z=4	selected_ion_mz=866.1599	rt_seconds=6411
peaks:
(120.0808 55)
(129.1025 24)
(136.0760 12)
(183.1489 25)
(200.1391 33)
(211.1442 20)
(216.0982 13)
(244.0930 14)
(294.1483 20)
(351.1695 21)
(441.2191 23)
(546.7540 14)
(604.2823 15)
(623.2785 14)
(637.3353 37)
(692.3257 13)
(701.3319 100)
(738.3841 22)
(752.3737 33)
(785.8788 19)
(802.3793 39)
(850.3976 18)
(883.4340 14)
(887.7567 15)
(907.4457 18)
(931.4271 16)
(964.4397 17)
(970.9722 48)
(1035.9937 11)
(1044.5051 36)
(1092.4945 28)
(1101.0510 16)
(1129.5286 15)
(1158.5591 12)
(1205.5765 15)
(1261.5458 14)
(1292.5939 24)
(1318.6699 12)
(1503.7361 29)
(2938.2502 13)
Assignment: KASFEEASNQLIN(deam)HIEQFLDTNETPYFM(ox)K - probable, 90%
Chemical formula: C154H229N37O52S; Monoisotopic mass: 3460.6133 Da; Precursor mass error: -0.8 ppm; Bonds covered: 18 of 28; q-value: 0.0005; From protein: X-ray repair cross-complementing protein 5 (XRCC5, P13010); Position in protein: 606-634; Taxon: Homo sapiens; Precursor neutral mass: 3460.610 Da; Order taken from the database: K1-A2, S3-E6, A7-S8, N13-H14, I15-Q17, T21-N22, M28-K29
Peak annotations:
- y5, 701.3319
- Imm-F, 120.0808
- b17^2, 970.9722
- y6, 802.3793
- y5-CH4SO, 637.3353
- b18^2, 1044.5051
- b2, 200.1391
- b10, 1092.4945
- y1-H2O, 129.1025
- y3, 441.2191
- y6-CH4SO, 738.3841
- y5^2, 351.1695
- y2, 294.1483
- b14^2, 785.8788
- b8, 850.3976
- b9, 964.4397
- b19^2, 1101.0510
- y7, 931.4271
- y4, 604.2823
- b11, 1205.5765
- internal-NE, 244.0930
- b10^2, 546.7540
- y10, 1261.5458
- internal-TN, 216.0982
- b6, 692.3257
- b12, 1318.6699
- Imm-Y, 136.0760
- b20^2, 1158.5591
- b18-NH3^2, 1035.9937

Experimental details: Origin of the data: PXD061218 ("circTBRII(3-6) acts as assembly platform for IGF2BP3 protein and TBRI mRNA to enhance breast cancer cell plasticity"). Species: Homo sapiens. Sample details: strain: MDA-MB-231; material: cell lysate; extract: RNA pull-down with biotinylated antisense probe, on-bead tryptic digest. The proteins underwent trypsin digestion. Instrument used: Orbitrap Exploris 480. Fragmentation used: HCD.